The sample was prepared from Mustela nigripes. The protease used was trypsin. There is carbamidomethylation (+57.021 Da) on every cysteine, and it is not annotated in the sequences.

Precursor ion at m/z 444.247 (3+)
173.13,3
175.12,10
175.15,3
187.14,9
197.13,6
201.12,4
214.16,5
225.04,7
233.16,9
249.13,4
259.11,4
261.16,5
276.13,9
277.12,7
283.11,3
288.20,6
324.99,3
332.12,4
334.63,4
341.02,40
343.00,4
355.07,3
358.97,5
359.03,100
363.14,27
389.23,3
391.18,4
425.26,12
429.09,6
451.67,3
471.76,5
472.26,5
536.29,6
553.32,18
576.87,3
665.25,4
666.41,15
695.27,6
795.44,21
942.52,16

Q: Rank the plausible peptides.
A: {"FQIFEIQHIR": "near certain, 99%"}

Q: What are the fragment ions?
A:
y6	795.44
y4	553.32
y7	942.52
y5	666.41
y3	425.26
y1	175.12
b2	276.13
y2	288.20
y7^2 M+1	472.26
y7^2	471.76
b2-NH3	259.11
y6-H2O^2	389.23

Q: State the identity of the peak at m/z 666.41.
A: m/z 666.41 is assigned as y5, that is, the last 5 residues (IQHIR), charge 1+.

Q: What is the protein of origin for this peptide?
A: LOW QUALITY PROTEIN: ribonuclease K3-like (LOC123386911, A0A8U0RDT7, Mustela putorius), residues 61 to 70.

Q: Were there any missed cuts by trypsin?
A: No site was missed.